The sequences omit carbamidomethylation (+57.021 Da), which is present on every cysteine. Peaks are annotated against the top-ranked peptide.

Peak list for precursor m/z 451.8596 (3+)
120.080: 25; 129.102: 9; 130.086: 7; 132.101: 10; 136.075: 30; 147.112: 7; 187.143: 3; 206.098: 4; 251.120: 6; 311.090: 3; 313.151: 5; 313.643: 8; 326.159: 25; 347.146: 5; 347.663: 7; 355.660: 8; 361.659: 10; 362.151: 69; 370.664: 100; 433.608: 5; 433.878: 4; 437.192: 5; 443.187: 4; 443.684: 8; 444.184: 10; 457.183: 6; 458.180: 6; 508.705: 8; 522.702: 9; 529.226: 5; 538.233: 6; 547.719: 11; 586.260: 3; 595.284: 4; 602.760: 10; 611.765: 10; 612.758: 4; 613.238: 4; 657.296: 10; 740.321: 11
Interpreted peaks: 147.112 = y1 +K | 129.102 = y1-H2O | 130.086 = y1-NH3 | 120.080 = imm F | 136.075 = imm Y
Proposed peptides:
1) FYEGTADEMYK [toss-up]
Neutral mass: 1352.557 Da

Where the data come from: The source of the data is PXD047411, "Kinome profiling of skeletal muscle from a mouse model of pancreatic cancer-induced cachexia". organism=Mus musculus. Experimental condition: strain: C57BL/6J; material: quadriceps muscle; extract: multiplexed kinase inhibitor bead enrichment. The protease here was trypsin. Precursors were fragmented using HCD; instrument: Q Exactive HF.